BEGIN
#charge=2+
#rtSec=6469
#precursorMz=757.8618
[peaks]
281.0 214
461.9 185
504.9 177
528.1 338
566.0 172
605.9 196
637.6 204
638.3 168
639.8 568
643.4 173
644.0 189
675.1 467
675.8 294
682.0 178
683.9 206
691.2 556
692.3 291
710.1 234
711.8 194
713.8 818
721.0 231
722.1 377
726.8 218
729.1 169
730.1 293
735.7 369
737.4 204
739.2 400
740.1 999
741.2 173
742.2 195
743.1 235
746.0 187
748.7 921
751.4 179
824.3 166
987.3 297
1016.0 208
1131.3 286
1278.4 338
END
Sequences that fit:
- NVGIDPEVYSGFAF (confidence 85%)
Backbone bonds with an ion: 3 of 13
Termini: one end was not made by the enzyme
Order not fixed by the main ion series: N1-V8, S10-F12, A13-F14
Peak identities:
- y5, 528.1
- y6, 691.2
- b8, 824.3
- b9, 987.3
- b12, 1278.4
- y10 or b11, 1131.3
- prec-H2O++, 748.7
- y6 isotope, 692.3

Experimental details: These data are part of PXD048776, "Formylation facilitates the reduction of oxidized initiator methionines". The sample is from Escherichia coli. Recorded for this sample: method: C18 nanoLC, Orbitrap Fusion Lumos, positive mode, DDA CID. Proteins were digested with trypsin. Acquired with CID fragmentation. Low-resolution MS/MS; allow 0.5 m/z on fragment masses.